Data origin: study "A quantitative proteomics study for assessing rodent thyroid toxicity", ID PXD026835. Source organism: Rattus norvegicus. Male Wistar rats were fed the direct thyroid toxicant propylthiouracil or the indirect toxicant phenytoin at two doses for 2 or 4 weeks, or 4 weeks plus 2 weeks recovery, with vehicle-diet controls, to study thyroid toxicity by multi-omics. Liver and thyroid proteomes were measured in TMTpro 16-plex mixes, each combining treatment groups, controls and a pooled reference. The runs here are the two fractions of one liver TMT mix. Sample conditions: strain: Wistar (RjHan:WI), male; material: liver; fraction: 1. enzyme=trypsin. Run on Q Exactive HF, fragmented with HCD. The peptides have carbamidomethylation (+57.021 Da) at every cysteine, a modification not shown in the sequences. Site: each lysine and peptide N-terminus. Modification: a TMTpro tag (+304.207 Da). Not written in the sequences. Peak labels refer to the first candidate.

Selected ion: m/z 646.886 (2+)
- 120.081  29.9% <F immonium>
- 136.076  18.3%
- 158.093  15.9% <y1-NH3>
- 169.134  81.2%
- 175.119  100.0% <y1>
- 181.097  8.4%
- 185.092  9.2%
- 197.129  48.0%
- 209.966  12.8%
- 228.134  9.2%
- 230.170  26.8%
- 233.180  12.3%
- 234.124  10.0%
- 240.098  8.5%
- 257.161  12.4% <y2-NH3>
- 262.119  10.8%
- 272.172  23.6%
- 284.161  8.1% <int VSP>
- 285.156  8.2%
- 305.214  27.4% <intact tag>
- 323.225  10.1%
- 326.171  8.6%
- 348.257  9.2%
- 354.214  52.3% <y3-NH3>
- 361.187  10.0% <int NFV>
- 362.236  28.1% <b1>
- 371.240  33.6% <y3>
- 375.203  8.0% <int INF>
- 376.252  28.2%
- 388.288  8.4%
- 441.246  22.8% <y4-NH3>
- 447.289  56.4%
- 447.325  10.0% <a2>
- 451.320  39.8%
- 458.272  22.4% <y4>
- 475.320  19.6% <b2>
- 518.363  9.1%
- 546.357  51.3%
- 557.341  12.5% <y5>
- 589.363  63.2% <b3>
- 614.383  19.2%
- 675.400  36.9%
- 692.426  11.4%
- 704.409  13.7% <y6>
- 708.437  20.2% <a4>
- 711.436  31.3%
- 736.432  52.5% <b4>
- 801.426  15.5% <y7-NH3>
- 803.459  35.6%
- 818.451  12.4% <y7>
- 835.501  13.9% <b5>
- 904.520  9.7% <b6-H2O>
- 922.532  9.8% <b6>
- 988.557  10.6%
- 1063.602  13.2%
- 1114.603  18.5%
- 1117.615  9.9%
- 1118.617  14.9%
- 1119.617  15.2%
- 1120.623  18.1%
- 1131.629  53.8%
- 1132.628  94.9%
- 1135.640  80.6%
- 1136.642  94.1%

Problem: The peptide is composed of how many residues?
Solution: 9 residues in total.

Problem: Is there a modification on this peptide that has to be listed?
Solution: None.

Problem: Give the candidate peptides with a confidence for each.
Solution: GINFVSPVR
How sure: 99%
Other possibilities: none in contention

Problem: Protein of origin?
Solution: Dipeptidyl peptidase 1 (Ctsc, P80067), residues 241 to 249.

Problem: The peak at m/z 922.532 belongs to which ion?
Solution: The peak at m/z 922.532 belongs to b6, i.e. the first 6 residues (GINFVS), charge 1+.

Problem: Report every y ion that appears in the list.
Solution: y1, y3, y4, y5, y6 and y7.